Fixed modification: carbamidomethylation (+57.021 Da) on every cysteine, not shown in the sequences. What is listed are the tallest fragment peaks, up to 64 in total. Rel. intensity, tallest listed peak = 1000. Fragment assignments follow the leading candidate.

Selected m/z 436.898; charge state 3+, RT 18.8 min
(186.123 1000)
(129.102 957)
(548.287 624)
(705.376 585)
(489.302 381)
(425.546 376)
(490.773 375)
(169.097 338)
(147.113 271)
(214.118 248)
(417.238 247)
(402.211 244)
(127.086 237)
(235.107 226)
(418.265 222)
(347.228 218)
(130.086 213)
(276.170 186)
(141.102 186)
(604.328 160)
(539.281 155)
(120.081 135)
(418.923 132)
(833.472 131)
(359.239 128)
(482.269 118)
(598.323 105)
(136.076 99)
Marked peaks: a2 = 186.123, y1-H2O = 129.102, y10(2+) = 548.287, y7 = 705.376, y5 = 489.302, y9(2+) = 490.773, y1 = 147.113, b2 = 214.118, y8(2+) = 417.238, y4 = 418.265, y3 = 347.228, y1-NH3 = 130.086, int FK = 276.170, y6 = 604.328, y10-H2O(2+) = 539.281, imm(F) = 120.081, y8 = 833.472
First choice: NVDFKTDAASLK
Confidence: 99%
Modifications: none | Elemental formula: C57H93N15O20 | Intensity explained: 74% | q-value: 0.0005 | Precursor neutral mass: 1307.672 Da

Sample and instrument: Experimental condition: material: biological traces on historical clothing; extract: SDS-PAGE single band, trypsin digest. Digest: trypsin. Instrument: Orbitrap Astral.